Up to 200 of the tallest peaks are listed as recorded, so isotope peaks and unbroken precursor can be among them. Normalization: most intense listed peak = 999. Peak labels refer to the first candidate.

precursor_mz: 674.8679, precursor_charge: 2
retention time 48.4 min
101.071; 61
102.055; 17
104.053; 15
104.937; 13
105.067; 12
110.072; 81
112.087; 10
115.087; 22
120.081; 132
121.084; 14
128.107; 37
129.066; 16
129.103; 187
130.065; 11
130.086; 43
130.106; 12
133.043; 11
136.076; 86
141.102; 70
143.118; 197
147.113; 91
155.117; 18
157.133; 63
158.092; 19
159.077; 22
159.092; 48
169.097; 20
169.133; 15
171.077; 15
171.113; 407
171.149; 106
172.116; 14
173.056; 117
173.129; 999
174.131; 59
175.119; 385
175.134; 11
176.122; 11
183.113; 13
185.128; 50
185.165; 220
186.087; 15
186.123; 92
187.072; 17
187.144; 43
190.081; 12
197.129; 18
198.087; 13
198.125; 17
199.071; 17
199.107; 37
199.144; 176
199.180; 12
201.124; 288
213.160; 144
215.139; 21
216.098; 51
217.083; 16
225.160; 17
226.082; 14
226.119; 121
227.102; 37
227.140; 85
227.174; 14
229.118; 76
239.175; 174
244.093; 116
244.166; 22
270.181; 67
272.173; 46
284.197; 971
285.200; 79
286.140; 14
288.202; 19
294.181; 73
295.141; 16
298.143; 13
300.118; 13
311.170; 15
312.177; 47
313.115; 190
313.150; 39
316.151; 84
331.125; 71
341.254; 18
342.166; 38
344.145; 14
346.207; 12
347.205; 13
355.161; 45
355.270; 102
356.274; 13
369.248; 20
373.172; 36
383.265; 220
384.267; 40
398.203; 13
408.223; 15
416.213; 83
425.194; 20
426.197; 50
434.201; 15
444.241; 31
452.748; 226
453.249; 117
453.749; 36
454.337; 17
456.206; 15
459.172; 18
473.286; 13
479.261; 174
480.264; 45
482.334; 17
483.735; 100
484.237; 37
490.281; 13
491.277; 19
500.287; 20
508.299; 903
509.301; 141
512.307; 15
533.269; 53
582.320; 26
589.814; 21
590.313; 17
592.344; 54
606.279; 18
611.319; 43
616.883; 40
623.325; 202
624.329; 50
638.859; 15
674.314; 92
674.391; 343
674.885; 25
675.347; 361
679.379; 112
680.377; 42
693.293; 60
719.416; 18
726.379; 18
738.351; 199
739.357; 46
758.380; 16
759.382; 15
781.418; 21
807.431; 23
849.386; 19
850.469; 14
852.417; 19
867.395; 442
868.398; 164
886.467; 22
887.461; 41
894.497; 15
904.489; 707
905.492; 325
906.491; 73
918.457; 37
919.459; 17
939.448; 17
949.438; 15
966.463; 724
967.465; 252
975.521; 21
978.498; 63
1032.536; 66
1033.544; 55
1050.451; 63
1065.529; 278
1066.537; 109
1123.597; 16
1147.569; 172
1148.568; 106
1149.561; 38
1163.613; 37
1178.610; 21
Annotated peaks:
- Imm-E, 102.055
- Imm-H, 110.072
- Imm-R-NH3, 112.087
- a2+, 143.118
- y1-NH3+, 158.092
- PV-CO internal, 169.133
- b2+, 171.113
- VV-CO internal, 171.149
- b2+ isotope, 172.116
- y1+, 175.119
- y1+ isotope, 176.122
- LV-CO internal, 185.165
- PV internal, 197.129
- VV internal, 199.144
- LL-CO internal, 199.180
- LV internal, 213.160
- LL internal, 227.174
- VE internal, 229.118
- b3+, 284.197
- b3+ isotope, 285.200
- y2+, 312.177
- VED internal, 344.145
- a4+, 355.270
- a4+ isotope, 356.274
- b4+, 383.265
- b4+ isotope, 384.267
- y7-H2O++, 425.194
- y7++, 434.201
- a5+, 454.337
- VEDD internal, 459.172
- b5+, 482.334
- y8++, 483.735
- y8++ isotope, 484.237
- y4-NH3+, 491.277
- y4+, 508.299
- y4+ isotope, 509.301
- y9++, 533.269
- y10++, 589.814
- y10++ isotope, 590.313
- y5+, 623.325
- y5+ isotope, 624.329
- y6+, 738.351
- y6+ isotope, 739.357
- y7-H2O+, 849.386
- y7+, 867.395
- y7+ isotope, 868.398
- y8-NH3+, 949.438
- y8+, 966.463
- y8+ isotope, 967.465
- y9+, 1065.529
- y9+ isotope, 1066.537
- y10+, 1178.610
Best hit: GLLVVEDDPVHR (prob. 0.99)
Chemical formula: C59H97N17O19 | Calculated monoisotopic mass: 1347.7147 Da | Precursor error: +4.9 ppm | Matched intensity: 46% | Cleavages seen: 9 of 11 | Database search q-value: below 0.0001 | Protein: histidine kinase (MXAN_0712, Q1DEE3) | Residues: 1687-1698 | Organism: Myxococcus xanthus | Neutral mass: 1347.721 Da
Likely interfering peptide: SIDGAPQSLGQFK, 2+, precursor 674.35. Ions: y1+ 147.113, b2+ 201.124, y2+ 294.181, b3+ 316.151, b4+ 373.172, y4+ 479.261, y5+ 592.344, y6+ 679.379, y7+ 807.431, y8+ 904.489, y9+ 975.521, y11+ 1147.569

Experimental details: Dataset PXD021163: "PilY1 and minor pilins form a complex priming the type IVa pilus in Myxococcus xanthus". The sample was sourced from Myxococcus xanthus DK 1622. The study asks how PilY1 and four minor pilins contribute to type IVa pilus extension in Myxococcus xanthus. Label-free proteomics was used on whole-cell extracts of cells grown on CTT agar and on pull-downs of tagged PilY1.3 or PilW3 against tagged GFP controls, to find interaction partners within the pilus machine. Sample details: strain: DK1622 derivative. Proteins were subjected to digestion with trypsin. Instrument of acquisition: Q Exactive.